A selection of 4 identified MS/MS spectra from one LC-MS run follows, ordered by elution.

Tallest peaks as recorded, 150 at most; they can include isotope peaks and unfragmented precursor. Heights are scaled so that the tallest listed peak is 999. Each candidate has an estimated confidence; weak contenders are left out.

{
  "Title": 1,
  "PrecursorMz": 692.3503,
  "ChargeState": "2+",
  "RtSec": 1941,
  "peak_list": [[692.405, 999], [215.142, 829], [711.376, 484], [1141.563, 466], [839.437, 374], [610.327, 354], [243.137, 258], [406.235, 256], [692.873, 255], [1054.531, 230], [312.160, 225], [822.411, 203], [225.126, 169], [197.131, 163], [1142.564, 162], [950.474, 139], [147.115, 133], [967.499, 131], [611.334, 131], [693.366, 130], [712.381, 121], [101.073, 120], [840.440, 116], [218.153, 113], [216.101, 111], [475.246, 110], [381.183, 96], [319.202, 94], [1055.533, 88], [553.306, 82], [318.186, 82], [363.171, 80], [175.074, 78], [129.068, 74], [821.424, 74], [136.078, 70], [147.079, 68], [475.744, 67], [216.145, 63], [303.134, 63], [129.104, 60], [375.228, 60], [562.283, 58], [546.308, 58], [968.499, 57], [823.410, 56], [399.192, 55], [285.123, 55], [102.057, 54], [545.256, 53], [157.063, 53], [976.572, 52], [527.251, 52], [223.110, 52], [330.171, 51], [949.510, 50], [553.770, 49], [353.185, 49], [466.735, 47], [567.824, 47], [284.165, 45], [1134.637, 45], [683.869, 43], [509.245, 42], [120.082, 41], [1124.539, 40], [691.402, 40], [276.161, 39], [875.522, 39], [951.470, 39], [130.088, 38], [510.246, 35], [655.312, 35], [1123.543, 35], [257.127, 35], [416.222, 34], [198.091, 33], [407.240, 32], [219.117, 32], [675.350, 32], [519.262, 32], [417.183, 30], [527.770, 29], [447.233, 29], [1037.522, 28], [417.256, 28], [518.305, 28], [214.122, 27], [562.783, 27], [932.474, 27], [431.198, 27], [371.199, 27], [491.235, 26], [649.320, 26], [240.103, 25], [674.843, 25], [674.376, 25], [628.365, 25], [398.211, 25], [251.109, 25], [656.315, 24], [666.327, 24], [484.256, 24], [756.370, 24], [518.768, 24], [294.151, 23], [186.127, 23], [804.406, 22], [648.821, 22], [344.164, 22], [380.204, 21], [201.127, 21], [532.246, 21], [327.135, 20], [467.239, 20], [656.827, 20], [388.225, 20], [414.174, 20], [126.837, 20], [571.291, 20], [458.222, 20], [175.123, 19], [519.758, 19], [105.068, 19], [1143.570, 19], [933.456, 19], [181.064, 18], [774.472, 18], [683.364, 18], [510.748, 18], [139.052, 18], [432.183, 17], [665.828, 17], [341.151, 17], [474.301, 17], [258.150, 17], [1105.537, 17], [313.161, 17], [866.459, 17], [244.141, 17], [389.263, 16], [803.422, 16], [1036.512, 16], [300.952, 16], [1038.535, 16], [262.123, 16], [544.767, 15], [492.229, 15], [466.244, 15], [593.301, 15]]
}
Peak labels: 147.115 is y1 +K, 218.153 is y2 +A, 319.202 is y3 +T, 406.235 is y4 +S, 553.306 is y5 +F, 610.327 is y6 +G, 711.376 is y7 +T, 839.437 is y8 +Q, 967.499 is y9 +Q, 484.256 is y9++, 1054.531 is y10 +S, 527.770 is y10++, 1141.563 is y11 +S, 571.291 is y11++, 243.137 is b2 +EL, 330.171 is b3 +S, 129.104 is y1-H2O, 130.088 is y1-NH3, 201.127 is y2-NH3, 388.225 is y4-H2O, 593.301 is y6-NH3, 821.424 is y8-H2O, 822.411 is y8-NH3, 950.474 is y9-NH3, 475.246 is y9-H2O++, 1036.512 is y10-H2O, 518.768 is y10-H2O++, 1123.543 is y11-H2O, 1124.539 is y11-NH3, 562.283 is y11-H2O++, 225.126 is b2-H2O, 312.160 is b3-H2O, 399.192 is b4-H2O, 527.251 is b5-H2O, 655.312 is b6-H2O, 102.057 is a1, 215.142 is a2, 147.079 is int SS-CO, 157.063 is int SS-H2O, 175.074 is int SS, 198.091 is int SQ-H2O, 216.101 is int SQ, 257.127 is int QQ, 285.123 is int SSQ-H2O, 303.134 is int SSQ, 344.164 is int SQQ, 416.222 is int LSSQ, 101.073 is imm. Q, 120.082 is imm. F, 216.145 is a2 M+1, 244.141 is b2 M+1, 313.161 is b3-H2O M+1, 407.240 is y4 M+1, 475.744 is y9-H2O++ M+1, 562.783 is y11-H2O++ M+1, 611.334 is y6 M+1, 656.315 is b6-H2O M+1, 712.381 is y7 M+1, 823.410 is y8-NH3 M+1, 840.440 is y8 M+1, 951.470 is y9-NH3 M+1, 968.499 is y9 M+1, 1055.533 is y10 M+1, 1142.564 is y11 M+1, 1143.570 is y11 M+2
Proposed sequence: ELSSQQTGFSTAK, 0.99
Modified residues: none
Explained intensity: 64%
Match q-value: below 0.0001

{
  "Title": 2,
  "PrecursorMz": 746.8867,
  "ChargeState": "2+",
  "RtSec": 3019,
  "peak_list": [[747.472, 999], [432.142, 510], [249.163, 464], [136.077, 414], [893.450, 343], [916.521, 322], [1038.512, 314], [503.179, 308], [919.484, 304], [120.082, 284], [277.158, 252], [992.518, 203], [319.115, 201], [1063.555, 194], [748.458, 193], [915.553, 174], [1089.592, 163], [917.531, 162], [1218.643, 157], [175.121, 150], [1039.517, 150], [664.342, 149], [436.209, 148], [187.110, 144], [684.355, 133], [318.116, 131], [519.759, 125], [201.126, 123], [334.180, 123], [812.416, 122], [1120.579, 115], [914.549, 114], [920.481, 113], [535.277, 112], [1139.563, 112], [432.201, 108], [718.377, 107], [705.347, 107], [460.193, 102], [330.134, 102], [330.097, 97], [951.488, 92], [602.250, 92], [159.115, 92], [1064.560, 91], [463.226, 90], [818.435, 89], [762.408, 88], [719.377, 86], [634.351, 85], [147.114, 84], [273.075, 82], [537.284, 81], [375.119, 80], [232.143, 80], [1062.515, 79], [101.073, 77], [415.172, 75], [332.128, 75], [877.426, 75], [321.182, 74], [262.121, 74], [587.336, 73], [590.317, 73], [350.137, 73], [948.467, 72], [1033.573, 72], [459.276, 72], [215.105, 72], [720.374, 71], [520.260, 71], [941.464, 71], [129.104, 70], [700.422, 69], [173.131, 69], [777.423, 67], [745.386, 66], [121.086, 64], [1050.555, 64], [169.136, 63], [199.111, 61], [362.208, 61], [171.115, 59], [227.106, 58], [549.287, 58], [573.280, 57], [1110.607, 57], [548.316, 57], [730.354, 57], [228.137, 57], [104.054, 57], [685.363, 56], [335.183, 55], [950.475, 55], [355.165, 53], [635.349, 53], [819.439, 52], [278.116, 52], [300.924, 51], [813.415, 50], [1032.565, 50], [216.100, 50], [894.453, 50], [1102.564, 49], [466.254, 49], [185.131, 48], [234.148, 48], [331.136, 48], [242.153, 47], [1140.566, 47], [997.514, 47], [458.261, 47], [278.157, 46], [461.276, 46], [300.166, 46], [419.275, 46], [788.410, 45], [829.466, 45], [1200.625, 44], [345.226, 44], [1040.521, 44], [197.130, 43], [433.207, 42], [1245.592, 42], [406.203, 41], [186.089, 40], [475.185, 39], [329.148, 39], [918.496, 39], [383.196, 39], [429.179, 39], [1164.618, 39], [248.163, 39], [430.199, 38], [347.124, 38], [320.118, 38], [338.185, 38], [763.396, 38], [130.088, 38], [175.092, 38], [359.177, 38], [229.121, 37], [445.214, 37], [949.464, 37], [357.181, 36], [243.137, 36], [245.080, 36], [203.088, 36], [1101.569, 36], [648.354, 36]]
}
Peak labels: 175.121 is y1 +R, 232.143 is y2 +G, 345.226 is y3 +L, 459.276 is y4 +N, 587.336 is y5 +Q, 700.422 is y6 +I, 829.466 is y7 +E, 1063.555 is y9 +FS, 1164.618 is y10 +T, 215.105 is b2 +VD, 329.148 is b3 +N, 430.199 is b4 +T, 187.110 is a2, 101.073 is imm. Q, 120.082 is imm. F, 121.086 is imm. F M+1, 1064.560 is y9 M+1
Proposed sequence: VDNTFSEIQNLGR, 0.90
Modified residues: none
Explained intensity: 11%
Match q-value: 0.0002

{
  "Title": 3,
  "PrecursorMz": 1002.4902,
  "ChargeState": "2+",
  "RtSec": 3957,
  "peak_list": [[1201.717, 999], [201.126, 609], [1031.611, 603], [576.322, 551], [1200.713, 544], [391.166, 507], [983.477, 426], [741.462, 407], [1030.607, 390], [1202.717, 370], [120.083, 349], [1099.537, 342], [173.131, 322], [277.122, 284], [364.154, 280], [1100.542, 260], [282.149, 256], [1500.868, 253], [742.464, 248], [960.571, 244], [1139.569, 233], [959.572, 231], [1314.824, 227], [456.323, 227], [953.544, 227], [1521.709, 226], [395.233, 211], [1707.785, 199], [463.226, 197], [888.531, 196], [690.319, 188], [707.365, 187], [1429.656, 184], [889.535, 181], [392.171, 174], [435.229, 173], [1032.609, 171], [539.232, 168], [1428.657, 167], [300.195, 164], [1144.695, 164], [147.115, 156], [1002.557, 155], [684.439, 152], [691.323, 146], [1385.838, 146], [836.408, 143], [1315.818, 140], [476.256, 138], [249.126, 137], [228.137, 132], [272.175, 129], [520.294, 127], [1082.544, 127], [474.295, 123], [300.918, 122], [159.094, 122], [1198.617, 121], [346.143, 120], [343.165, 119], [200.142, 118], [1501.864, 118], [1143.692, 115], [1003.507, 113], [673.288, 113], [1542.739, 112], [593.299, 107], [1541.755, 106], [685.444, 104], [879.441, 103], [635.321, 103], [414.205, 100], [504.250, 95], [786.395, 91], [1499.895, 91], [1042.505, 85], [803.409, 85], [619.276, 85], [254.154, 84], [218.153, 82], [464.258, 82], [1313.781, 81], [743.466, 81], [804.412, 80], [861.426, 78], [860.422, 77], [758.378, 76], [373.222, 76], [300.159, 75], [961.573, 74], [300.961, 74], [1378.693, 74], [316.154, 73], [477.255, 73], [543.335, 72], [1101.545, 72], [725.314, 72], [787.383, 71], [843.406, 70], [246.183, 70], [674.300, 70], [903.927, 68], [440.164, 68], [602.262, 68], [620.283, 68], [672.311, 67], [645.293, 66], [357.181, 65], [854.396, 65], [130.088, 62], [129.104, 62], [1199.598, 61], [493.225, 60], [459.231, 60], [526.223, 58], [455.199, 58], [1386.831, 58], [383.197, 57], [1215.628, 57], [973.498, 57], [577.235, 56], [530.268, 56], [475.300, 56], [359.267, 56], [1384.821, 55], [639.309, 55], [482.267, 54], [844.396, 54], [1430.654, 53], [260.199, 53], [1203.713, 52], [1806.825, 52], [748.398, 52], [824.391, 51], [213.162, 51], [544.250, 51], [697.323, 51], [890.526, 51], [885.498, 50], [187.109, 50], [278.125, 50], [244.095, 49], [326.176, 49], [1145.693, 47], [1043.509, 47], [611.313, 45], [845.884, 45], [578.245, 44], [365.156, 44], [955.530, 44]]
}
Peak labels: 272.175 is y2 +PR, 373.222 is y3 +T, 520.294 is y4 +F, 635.321 is y5 +D, 748.398 is y6 +I, 879.441 is y7 +M, 1042.505 is y8 +Y, 1099.537 is y9 +G, 1198.617 is y10 +V, 1428.657 is y12 +DD, 1541.755 is y13 +I, 249.126 is b2 +FT, 364.154 is b3 +D, 463.226 is b4 +V, 861.426 is y7-H2O, 346.143 is b3-H2O, 435.229 is a4, 120.083 is imm. F, 365.156 is b3 M+1, 1043.509 is y8 M+1, 1100.542 is y9 M+1, 1101.545 is y9 M+2, 1429.656 is y12 M+1, 1430.654 is y12 M+2
Proposed sequence: FTDVIDDVGYMIDFTPR, 0.90
Modified residues: none
Explained intensity: 16%
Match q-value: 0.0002
Probably mixed in: FENIDAIGIAAFGPIDIVK, charge 2, m/z 1002.06; its peaks: 147.115 is y1, 246.183 is y2, 277.122 is b2, 359.267 is y3, 391.166 is b3, 474.295 is y4, 504.250 is b4, 619.276 is b5, 684.439 is y6, 690.319 is b6, 741.462 is y7, 860.422 is b8, 888.531 is y8, 959.572 is y9, 1030.607 is y10, 1143.692 is y11, 1200.713 is y12

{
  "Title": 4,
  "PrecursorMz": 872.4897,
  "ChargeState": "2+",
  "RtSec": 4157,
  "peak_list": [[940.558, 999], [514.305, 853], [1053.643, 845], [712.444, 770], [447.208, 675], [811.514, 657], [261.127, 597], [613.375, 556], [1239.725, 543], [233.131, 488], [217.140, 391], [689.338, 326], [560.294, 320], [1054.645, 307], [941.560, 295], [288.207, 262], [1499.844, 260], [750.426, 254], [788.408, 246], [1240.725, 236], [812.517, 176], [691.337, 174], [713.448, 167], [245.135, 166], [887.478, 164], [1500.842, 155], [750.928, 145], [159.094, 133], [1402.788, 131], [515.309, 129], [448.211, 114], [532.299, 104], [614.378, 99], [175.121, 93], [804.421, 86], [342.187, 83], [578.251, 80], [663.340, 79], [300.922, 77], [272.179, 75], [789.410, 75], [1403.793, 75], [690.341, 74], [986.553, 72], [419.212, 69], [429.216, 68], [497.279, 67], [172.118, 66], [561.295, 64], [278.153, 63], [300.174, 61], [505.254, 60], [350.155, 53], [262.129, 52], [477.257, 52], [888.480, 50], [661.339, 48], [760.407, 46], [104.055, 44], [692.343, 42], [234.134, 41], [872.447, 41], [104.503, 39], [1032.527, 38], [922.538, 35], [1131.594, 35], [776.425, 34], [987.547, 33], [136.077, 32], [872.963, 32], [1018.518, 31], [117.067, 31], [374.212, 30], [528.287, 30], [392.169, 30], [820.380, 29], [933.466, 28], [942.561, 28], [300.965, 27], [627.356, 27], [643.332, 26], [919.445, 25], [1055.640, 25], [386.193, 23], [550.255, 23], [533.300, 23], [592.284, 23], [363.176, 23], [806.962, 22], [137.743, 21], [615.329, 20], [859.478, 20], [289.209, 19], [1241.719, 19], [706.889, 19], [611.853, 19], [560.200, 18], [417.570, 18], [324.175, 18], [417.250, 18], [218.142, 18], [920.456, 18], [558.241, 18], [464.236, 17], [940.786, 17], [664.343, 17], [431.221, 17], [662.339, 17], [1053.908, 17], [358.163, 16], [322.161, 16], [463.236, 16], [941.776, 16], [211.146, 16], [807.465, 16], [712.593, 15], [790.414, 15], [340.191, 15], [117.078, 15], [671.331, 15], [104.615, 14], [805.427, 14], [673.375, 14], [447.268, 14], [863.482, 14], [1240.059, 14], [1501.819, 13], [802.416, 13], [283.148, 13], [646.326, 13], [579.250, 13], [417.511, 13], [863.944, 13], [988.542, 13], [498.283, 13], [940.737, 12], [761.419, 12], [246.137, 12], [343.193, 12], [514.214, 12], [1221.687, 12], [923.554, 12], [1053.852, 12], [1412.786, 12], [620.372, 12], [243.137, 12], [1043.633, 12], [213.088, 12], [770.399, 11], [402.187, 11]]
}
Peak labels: 175.121 is y1 +R, 288.207 is y2 +L, 417.250 is y3 +E, 514.305 is y4 +P, 613.375 is y5 +V, 712.444 is y6 +V, 811.514 is y7 +V, 940.558 is y8 +E, 1053.643 is y9 +L, 1239.725 is y10 +W, 620.372 is y10++, 1402.788 is y11 +Y, 1499.844 is y12 +P, 750.426 is y12++, 806.962 is y13++ +L, 245.135 is b2 +ML, 342.187 is b3 +P, 505.254 is b4 +Y, 691.337 is b5 +W, 804.421 is b6 +L, 933.466 is b7 +E, 1032.527 is b8 +V, 1131.594 is b9 +V, 497.279 is y4-NH3, 611.853 is y10-NH3++, 324.175 is b3-H2O, 217.140 is a2, 477.257 is a4, 663.340 is a5, 776.425 is a6, 863.482 is p-H2O++, 211.146 is int LP, 233.131 is int PY-CO, 243.137 is int LE, 261.127 is int PY, 272.179 is int WL-CO, 300.174 is int WL, 322.161 is int YW-CO, 340.191 is int PEL, 350.155 is int YW, 374.212 is int LPY, 429.216 is int WLE, 447.208 is int PYW, 463.236 is int YWL, 528.287 is int WLEV, 560.294 is int LPYW, 592.284 is int YWLE, 689.338 is int PYWLE, 788.408 is int PYWLEV, 104.055 is imm. M, 136.077 is imm. Y, 159.094 is imm. W, 218.142 is a2 M+1, 234.134 is int PY-CO M+1, 246.137 is b2 M+1, 262.129 is int PY M+1, 289.209 is y2 M+1, 343.193 is b3 M+1, 448.211 is int PYW M+1, 498.283 is y4-NH3 M+1, 515.309 is y4 M+1, 561.295 is int LPYW M+1, 614.378 is y5 M+1, 664.343 is a5 M+1, 690.341 is int PYWLE M+1, 692.343 is b5 M+1, 713.448 is y6 M+1, 750.928 is y12++ M+1, 789.410 is int PYWLEV M+1, 790.414 is int PYWLEV M+2, 805.427 is b6 M+1, 807.465 is y13++ M+1, 812.517 is y7 M+1, 941.560 is y8 M+1, 942.561 is y8 M+2, 1054.645 is y9 M+1, 1055.640 is y9 M+2, 1240.725 is y10 M+1, 1241.719 is y10 M+2, 1403.793 is y11 M+1, 1500.842 is y12 M+1
Proposed sequence: MLPYWLEVVVPELR, 0.99
Modified residues: none
Explained intensity: 87%
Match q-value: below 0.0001

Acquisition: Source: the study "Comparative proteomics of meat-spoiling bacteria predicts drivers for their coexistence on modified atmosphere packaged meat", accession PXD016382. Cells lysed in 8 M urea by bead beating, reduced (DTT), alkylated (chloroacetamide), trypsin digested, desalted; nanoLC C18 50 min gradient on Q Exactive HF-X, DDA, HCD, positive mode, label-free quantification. The sample: material: bacterial cells; medium: meat simulation medium; time: exponential growth phase. Protein cleavage by trypsin. Note that the data were acquired on Q Exactive HF-X with HCD fragmentation.